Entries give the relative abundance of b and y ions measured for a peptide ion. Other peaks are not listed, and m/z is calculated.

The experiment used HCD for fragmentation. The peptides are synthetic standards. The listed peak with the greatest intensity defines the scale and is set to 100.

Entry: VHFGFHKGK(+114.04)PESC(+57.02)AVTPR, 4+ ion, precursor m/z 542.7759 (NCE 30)
175.119|7 "y1+", 237.135|42 "b2+", 272.172|20 "y2+", 352.181|6 "y6++", 363.180|2 "b6++", 373.219|45 "y3+", 384.203|9 "b3+", 395.697|2 "y7++", 427.227|6 "b7++", 441.224|5 "b4+",
460.239|6 "b11+++", 472.288|49 "y4+", 489.249|10 "b12+++", 508.745|7 "y9++", 543.325|100 "y5+", 566.272|10 "b14+++", 576.807|3 "b9++", 595.634|2 "y15+++", 599.295|3 "b15+++", 644.656|25 "y16+++",
658.325|3 "y11++", 689.854|8 "b11++", 690.343|13 "y17+++", 703.356|19 "y6+", 722.372|8 "y12++", 725.352|5 "b6+", 733.370|7 "b12++", 790.388|17 "y7+", 813.386|5 "b13++", 848.904|10 "b14++",
1016.483|10 "y9+"

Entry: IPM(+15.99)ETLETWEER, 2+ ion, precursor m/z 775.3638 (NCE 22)
175.119|2 "y1+", 211.144|4 "b2+", 304.162|6 "y2+", 358.180|1 "b3+", 433.204|2 "y3+", 487.222|3 "b4+", 588.270|3 "b5+", 619.283|3 "y4+", 670.295|11 "y10++", 701.354|3 "b6+",
718.822|100 "y11++", 720.331|6 "y5+", 830.396|3 "b7+", 849.374|6 "y6+", 962.458|4 "y7+", 1063.505|4 "y8+", 1192.548|4 "y9+", 1246.566|1 "b10+", 1339.583|5 "y10+"

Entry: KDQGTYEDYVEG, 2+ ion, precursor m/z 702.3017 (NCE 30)
205.082|31 "y2+", 244.129|5 "b2+", 304.150|15 "y3+", 372.188|7 "b3+", 469.199|13 "b8++", 530.257|13 "b5+", 550.730|4 "b9++", 822.363|15 "b7+", 937.390|96 "b8+", 1100.453|100 "b9+",
1199.521|60 "b10+"

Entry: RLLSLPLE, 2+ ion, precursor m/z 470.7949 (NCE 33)
148.060|23 "y1+", 261.145|6 "y2+", 340.726|1 "b6++", 358.197|14 "y3+", 383.277|2 "b3+", 470.309|15 "b4+", 471.281|6 "y4+", 583.393|100 "b5+", 680.445|2 "b6+", 793.529|16 "b7+"

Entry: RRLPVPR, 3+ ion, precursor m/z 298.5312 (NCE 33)
136.589|2 "y2++", 157.108|59 "b2++", 175.119|58 "y1+", 213.650|8 "b3++", 234.650|4 "y4++", 262.177|9 "b4++", 272.172|100 "y2+", 311.711|14 "b5++", 313.210|6 "b2+", 369.243|10 "y6++",
371.240|17 "y3+", 468.293|49 "y4+", 581.377|10 "y5+"

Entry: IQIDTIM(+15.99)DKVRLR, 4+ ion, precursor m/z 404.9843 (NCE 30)
175.119|14 "y1+", 242.150|39 "b2+", 272.190|2 "y4++", 288.203|4 "y2+", 311.848|3 "y7+++", 336.237|66 "y5++", 349.543|7 "y8+++", 355.234|4 "b3+", 383.225|16 "y9+++", 393.751|26 "y6++",
421.568|16 "y10+++", 444.304|1 "y3+", 459.262|11 "y11+++", 467.269|88 "y7++", 470.261|3 "b4+", 523.811|40 "y8++", 571.309|5 "b5+", 574.334|51 "y9++", 631.848|100 "y10++", 671.468|4 "y5+",
688.390|4 "y11++"

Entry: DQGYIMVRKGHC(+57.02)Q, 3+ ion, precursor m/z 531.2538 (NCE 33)
147.076|17 "y1+", 244.093|26 "b2+", 301.114|7 "b3+", 307.107|16 "y2+", 393.195|2 "y6++", 442.730|6 "y7++", 444.166|3 "y3+", 501.187|3 "y4+", 508.250|31 "y8++", 564.792|35 "y9++",
629.282|4 "y5+", 643.327|2 "b11++", 646.324|14 "y10++", 674.834|100 "y11++", 785.384|4 "y6+", 884.452|4 "y7+", 1015.492|6 "y8+", 1128.577|1 "y9+"

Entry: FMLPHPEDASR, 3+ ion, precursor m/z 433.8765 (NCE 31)
175.119|4 "y1+", 279.116|10 "b2+", 333.188|12 "y3+", 337.659|17 "y6++", 406.188|39 "y7++", 448.215|7 "y4+", 454.715|27 "y8++", 511.257|11 "y9++", 576.777|8 "y10++", 577.258|11 "y5+",
674.310|100 "y6+", 811.369|12 "y7+", 908.422|10 "y8+"

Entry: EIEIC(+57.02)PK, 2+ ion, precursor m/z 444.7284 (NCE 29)
147.113|100 "y1+", 243.134|14 "b2+", 244.166|93 "y2+", 404.196|52 "y3+", 517.280|25 "y4+", 645.291|7 "b5+", 646.323|55 "y5+"

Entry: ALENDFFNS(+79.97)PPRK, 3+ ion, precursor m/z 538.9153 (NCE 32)
147.113|27 "y1+", 185.128|40 "b2+", 249.163|15 "y4++", 303.214|3 "y2+", 314.171|2 "b3+", 389.684|3 "y6++", 400.267|8 "y3+", 463.218|7 "y7++", 497.319|100 "y4+", 536.752|11 "y8++",
594.266|11 "y9++", 651.287|12 "y10++", 664.318|9 "y5+", 715.809|8 "y11++", 778.361|9 "y6+", 925.429|13 "y7+", 1072.498|6 "y8+", 1187.525|3 "y9+"

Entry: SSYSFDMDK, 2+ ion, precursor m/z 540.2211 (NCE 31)
147.113|8 "y1+", 175.071|29 "b2+", 262.140|15 "y2+", 338.135|3 "b3+", 393.180|21 "y3+", 425.167|1 "b4+", 453.189|6 "y7++", 508.207|19 "y4+", 655.276|39 "y5+", 742.308|100 "y6+",
905.371|64 "y7+", 992.403|8 "y8+"

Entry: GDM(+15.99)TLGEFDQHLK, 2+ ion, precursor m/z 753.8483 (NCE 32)
147.113|6 "y1+", 173.056|1 "b2+", 260.197|7 "y2+", 320.091|22 "b3+", 397.256|19 "y3+", 421.139|16 "b4+", 487.241|1 "y8++", 525.314|15 "y4+", 534.223|3 "b5+", 543.783|3 "y9++",
640.341|9 "y5+", 667.824|1 "y11++", 725.338|1 "y12++", 787.410|24 "y6+", 916.452|12 "y7+", 973.474|100 "y8+", 1086.558|31 "y9+", 1187.605|17 "y10+"

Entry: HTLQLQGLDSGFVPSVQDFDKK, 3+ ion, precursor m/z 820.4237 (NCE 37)
147.113|10 "y1+", 239.114|21 "b2+", 240.632|2 "b4++", 275.208|26 "y2+", 297.174|3 "b5++", 352.198|7 "b3+", 361.203|5 "b6++", 389.714|20 "b7++", 390.235|7 "y3+", 446.256|4 "b8++",
480.257|33 "b4+", 483.748|2 "y8++", 503.769|1 "b9++", 532.275|29 "y9++", 537.303|21 "y4+", 547.285|2 "b10++", 581.809|2 "y10++", 593.341|31 "b5+", 652.330|18 "y5+", 655.343|1 "y11++",
721.399|33 "b6+", 778.421|32 "b7+", 780.389|14 "y6+", 879.457|14 "y7+", 891.505|16 "b8+", 966.489|23 "y8+", 1006.532|13 "b9+", 1063.542|100 "y9+", 1093.564|3 "b10+", 1150.585|39 "b11+",
1162.610|8 "y10+", 1297.654|21 "b12+", 1366.700|2 "y12+", 1396.722|4 "b13+", 1453.732|2 "y13+", 1568.759|1 "y14+"